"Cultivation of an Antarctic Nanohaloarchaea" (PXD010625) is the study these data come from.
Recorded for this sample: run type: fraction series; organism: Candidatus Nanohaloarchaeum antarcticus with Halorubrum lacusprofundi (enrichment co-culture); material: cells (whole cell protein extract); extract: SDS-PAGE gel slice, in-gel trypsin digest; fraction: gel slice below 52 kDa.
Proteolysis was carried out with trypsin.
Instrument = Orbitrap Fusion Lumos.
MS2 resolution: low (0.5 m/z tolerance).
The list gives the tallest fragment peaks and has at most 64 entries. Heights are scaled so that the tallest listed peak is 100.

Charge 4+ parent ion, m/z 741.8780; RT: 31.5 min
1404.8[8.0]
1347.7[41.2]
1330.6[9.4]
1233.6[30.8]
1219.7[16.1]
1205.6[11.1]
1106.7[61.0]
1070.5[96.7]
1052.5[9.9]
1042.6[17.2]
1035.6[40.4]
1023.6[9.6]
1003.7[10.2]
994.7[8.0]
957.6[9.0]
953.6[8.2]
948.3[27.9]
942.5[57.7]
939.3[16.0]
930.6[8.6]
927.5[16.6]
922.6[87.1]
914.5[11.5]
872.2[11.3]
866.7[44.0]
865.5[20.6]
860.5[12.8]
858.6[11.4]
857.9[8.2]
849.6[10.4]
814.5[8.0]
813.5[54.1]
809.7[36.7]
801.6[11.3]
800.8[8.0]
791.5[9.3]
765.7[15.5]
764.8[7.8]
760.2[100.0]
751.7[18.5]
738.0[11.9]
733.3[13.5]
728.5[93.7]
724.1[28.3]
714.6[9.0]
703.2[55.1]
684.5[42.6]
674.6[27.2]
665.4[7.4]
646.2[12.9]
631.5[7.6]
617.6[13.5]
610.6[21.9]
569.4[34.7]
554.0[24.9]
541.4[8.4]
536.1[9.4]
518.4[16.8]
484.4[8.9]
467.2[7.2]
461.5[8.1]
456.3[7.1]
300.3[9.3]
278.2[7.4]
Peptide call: RELGIDEEQYNVNGGAIAIGHPLGASGAR
How sure: almost certain, 99%
Monoisotopic mass: 2963.4849 Da
Error: -0.7 ppm
Share of listed intensity explained: 79%
Backbone bonds with an ion: 19 of 28
Measured neutral mass: 2963.483 Da
Fragment annotation:
ion	m/z
y6	518.4
y7	631.5
y8	728.5
y9	865.5
y10	922.6
y11	1035.6
y12	1106.7
y12++	554.0
y13	1219.7
y13++	610.6
y14++	646.2
y16++	703.2
y17++	760.2
y19++	866.7
y20++	948.3
b4	456.3
b5	569.4
b6	684.5
b7	813.5
b8	942.5
b9	1070.5
b9++	536.1
b10	1233.6
b10++	617.6
b11	1347.7
b12++	724.1
b9-H2O	1052.5
b11-NH3	1330.6
a5	541.4
a8	914.5
a10	1205.6
y15++ or b11++	674.6
y18++ or b14++	809.7
b7 M+1	814.5